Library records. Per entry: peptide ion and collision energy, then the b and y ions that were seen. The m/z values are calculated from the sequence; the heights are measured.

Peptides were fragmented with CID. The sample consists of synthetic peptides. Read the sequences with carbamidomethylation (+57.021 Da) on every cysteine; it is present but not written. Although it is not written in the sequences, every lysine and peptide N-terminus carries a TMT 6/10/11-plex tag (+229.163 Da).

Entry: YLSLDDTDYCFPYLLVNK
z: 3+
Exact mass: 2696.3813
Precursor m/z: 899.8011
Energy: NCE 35
m/z,intensidad,asignación
376.276,0.40,y1
393.234,0.04,b1
408.281,0.03,y5²⁺
489.813,0.07,y6²⁺
490.319,0.89,y2
506.318,0.10,b2
538.339,0.45,y7²⁺
589.387,1.00,y3
593.350,0.04,b3
611.873,0.21,y8²⁺
691.889,0.05,y9²⁺
702.471,0.88,y4
706.434,0.11,b4
773.420,0.12,y10²⁺
815.555,0.23,y5
821.461,0.14,b5
830.934,0.07,y11²⁺
881.458,0.21,y12²⁺
936.488,0.12,b6
938.971,0.04,y13²⁺
978.619,0.10,y6
996.485,0.04,y14²⁺
1037.535,0.08,b7
1053.027,0.03,y15²⁺
1075.671,0.84,y7
1096.543,0.04,y16²⁺
1152.562,0.32,b8
1153.085,0.21,y17²⁺
1222.740,0.12,y8
1315.625,0.21,b9
1382.770,0.04,y9
1475.656,0.23,b10
1622.725,0.64,b11
END

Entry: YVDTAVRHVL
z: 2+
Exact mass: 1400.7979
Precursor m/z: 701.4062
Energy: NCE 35
m/z,intensidad,asignación
231.170,0.01,y2
368.229,0.07,y3
393.234,0.16,b1
455.759,0.01,y8²⁺
492.302,0.11,b2
505.293,0.02,y9²⁺
517.795,0.19,b7²⁺
524.330,0.05,y4
586.325,0.25,b8²⁺
607.329,1.00,b3
623.399,0.16,y5
635.859,0.81,b9²⁺
694.436,0.05,y6
708.377,0.04,b4
779.414,0.14,b5
795.484,0.89,y7
878.482,0.11,b6
910.510,0.13,y8
1009.579,0.18,y9
1034.583,0.10,b7
1171.642,0.02,b8
END

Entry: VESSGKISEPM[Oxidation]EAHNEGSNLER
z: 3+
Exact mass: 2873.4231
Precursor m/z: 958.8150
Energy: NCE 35
m/z,intensidad,asignación
458.281,0.08,b2
523.816,0.17,b6²⁺
580.358,0.17,b7²⁺
623.874,0.08,b8²⁺
675.342,0.42,y6
688.395,1.00,b9²⁺
689.367,0.08,b5
736.922,0.08,b10²⁺
750.331,0.17,y13²⁺
804.385,0.08,y7
874.961,0.25,b12²⁺
910.479,0.17,b13²⁺
918.428,0.33,y8
1055.486,0.25,y9
1100.551,0.17,b16²⁺
1126.524,0.25,y10
1255.566,0.08,y11
1273.603,0.08,y21²⁺
1350.663,0.25,b21²⁺
1375.783,0.25,b9
1499.654,0.17,y13
END

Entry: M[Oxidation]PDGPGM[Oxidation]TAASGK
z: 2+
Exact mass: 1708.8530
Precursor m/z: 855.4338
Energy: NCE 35
m/z,intensidad,asignación
377.206,0.22,b1
589.285,0.67,b3
1121.582,1.00,y10
1333.662,0.33,y12
1334.592,0.11,b12
END

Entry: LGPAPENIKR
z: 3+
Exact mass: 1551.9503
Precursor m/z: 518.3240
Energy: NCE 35
m/z,intensidad,asignación
175.119,0.10,y1
266.692,0.01,y2²⁺
323.234,0.03,y3²⁺
343.254,0.16,b1
380.256,0.90,y4²⁺
400.276,0.17,b2
444.777,0.02,y5²⁺
493.303,0.15,y6²⁺
497.328,0.06,b3
528.822,0.02,y7²⁺
532.377,0.02,y2
568.366,0.45,b4
577.348,0.29,y8²⁺
605.859,1.00,y9²⁺
645.461,0.01,y3
689.927,0.66,b9²⁺
759.504,0.03,y4
794.461,0.26,b6
908.504,0.05,b7
985.599,0.04,y6
1021.588,0.01,b8
1056.636,0.02,y7
END

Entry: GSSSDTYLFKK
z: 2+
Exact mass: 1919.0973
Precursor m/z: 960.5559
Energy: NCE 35
m/z,intensidad,asignación
287.192,0.02,b1
374.224,0.04,b2
376.276,0.12,y1
461.256,0.05,b3
548.288,0.06,b4
578.878,0.03,y5²⁺
629.402,0.59,y6²⁺
663.315,1.00,b5
686.916,0.03,y7²⁺
730.432,0.04,y8²⁺
733.534,0.33,y2
764.362,0.13,b6
772.922,0.31,b10²⁺
773.948,0.05,y9²⁺
817.464,0.05,y10²⁺
880.602,0.39,y3
927.426,0.26,b7
993.686,0.26,y4
1040.510,0.26,b8
1156.749,0.17,y5
1187.578,0.17,b9
1257.797,0.96,y6
1372.824,0.07,y7
1459.856,0.07,y8
1544.836,0.13,b10
1546.888,0.06,y9
1633.920,0.04,y10
END

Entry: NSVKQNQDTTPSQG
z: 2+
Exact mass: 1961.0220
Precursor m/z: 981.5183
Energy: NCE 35
m/z,intensidad,asignación
344.213,0.01,b1
388.183,0.14,y4
431.245,0.03,b2
530.314,0.05,b3
590.278,0.01,y6
629.369,0.08,b7²⁺
686.883,1.00,b8²⁺
705.305,0.03,y7
716.865,0.03,y11²⁺
737.407,0.31,b9²⁺
766.399,0.27,y12²⁺
787.931,0.99,b10²⁺
809.915,0.02,y13²⁺
833.364,0.04,y8
836.457,0.02,b11²⁺
879.973,0.20,b12²⁺
887.571,0.19,b4
944.002,0.34,b13²⁺
947.406,0.09,y9
1015.630,0.04,b5
1129.673,0.05,b6
1257.732,0.04,b7
1372.759,0.15,b8
1432.723,0.05,y11
1473.806,0.06,b9
1531.791,0.05,y12
1574.854,0.18,b10
END

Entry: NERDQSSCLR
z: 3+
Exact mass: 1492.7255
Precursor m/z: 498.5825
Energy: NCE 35
m/z,intensidad,asignación
175.119,0.39,y1
224.620,0.04,y3²⁺
268.136,0.02,y4²⁺
288.203,0.45,y2
311.652,0.02,y5²⁺
315.182,0.84,b3²⁺
344.213,0.20,b1
372.696,0.98,b4²⁺
375.682,0.05,y6²⁺
433.195,0.20,y7²⁺
436.725,0.20,b5²⁺
448.234,0.25,y3
473.256,0.64,b2
480.241,0.68,b6²⁺
511.246,0.38,y8²⁺
523.757,0.25,b7²⁺
535.266,0.38,y4
575.767,0.16,y9²⁺
603.772,1.00,b8²⁺
622.298,0.52,y5
629.357,0.07,b3
660.314,0.62,b9²⁺
744.384,0.16,b4
750.356,0.46,y6
865.383,0.11,y7
872.442,0.02,b5
END

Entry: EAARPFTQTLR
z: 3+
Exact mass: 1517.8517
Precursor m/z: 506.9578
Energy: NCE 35
m/z,intensidad,asignación
175.119,0.23,y1
288.203,0.04,y2
329.198,0.80,b4²⁺
359.213,0.15,b1
377.724,0.01,b5²⁺
389.251,0.07,y3
430.250,0.28,b2
431.743,0.12,y7²⁺
451.258,0.06,b6²⁺
517.309,0.11,y4
545.312,0.03,y9²⁺
565.811,0.31,b8²⁺
580.830,0.49,y10²⁺
616.335,0.91,b9²⁺
618.357,0.33,y5
657.388,0.04,b4
672.877,1.00,b10²⁺
765.425,0.10,y6
862.478,0.64,y7
1231.663,0.02,b9
END

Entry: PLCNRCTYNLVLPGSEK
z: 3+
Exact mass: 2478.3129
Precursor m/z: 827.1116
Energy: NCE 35
m/z,intensidad,asignación
373.716,0.07,y5²⁺
376.276,0.11,y1
430.258,0.04,y6²⁺
505.318,0.03,y2
515.760,0.01,b6²⁺
566.284,0.01,b7²⁺
592.350,0.07,y3
593.356,0.01,y9²⁺
600.338,0.01,b3
647.815,0.04,b8²⁺
649.372,0.12,y4
704.837,0.27,b9²⁺
714.381,0.01,b4
725.411,0.01,y11²⁺
746.425,1.00,y5
761.379,0.68,b10²⁺
805.427,0.04,y12²⁺
810.913,0.81,b11²⁺
859.509,0.26,y6
867.455,0.99,b12²⁺
883.477,0.01,y13²⁺
915.981,0.01,b13²⁺
940.499,0.01,y14²⁺
944.492,0.02,b14²⁺
958.577,0.09,y7
988.008,0.02,b15²⁺
1020.514,0.01,y15²⁺
1052.530,0.04,b16²⁺
1071.661,0.02,y8
1077.056,0.01,y16²⁺
1294.623,0.02,b8
1408.666,0.01,b9
1521.750,0.01,b10
1620.819,0.03,b11
1733.903,0.05,b12
END